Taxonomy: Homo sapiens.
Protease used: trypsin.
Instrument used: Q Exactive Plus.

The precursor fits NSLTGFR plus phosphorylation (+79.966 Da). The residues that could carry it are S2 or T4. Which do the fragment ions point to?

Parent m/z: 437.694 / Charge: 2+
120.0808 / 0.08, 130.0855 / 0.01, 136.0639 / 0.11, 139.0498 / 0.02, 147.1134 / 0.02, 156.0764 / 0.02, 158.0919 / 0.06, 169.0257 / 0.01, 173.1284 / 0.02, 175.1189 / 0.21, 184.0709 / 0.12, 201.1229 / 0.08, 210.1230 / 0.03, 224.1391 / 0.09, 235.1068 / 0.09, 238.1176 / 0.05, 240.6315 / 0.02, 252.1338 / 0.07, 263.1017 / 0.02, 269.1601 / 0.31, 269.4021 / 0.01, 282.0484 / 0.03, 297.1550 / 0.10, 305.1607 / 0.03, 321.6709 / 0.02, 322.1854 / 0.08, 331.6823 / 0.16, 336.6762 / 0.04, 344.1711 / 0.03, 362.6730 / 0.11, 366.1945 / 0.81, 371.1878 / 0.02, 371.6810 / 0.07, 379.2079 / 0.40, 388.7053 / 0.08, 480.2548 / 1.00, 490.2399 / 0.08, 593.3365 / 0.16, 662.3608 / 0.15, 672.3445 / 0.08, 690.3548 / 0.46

With the modification at S2, the peptide reads NS(ph)LTGFR. The evidence from b2 at 282.0484, y4 at 480.2548 and y5 at 593.3365 fits S2 and not T4.

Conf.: 0.99
Peak labels:
  480.2548 y4
  379.2079 y3
  175.1189 y1
  331.6823 y6-H3PO4²⁺
  593.3365 y5
  662.3608 y6-H3PO4
  184.0709 b2-H3PO4
  297.1550 b3-H3PO4
  120.0808 imm(F)
  322.1854 y2
  388.7053 precursor-H3PO4²⁺
  158.0919 y1-NH3
  305.1607 y2-NH3
  282.0484 b2
  240.6315 y4²⁺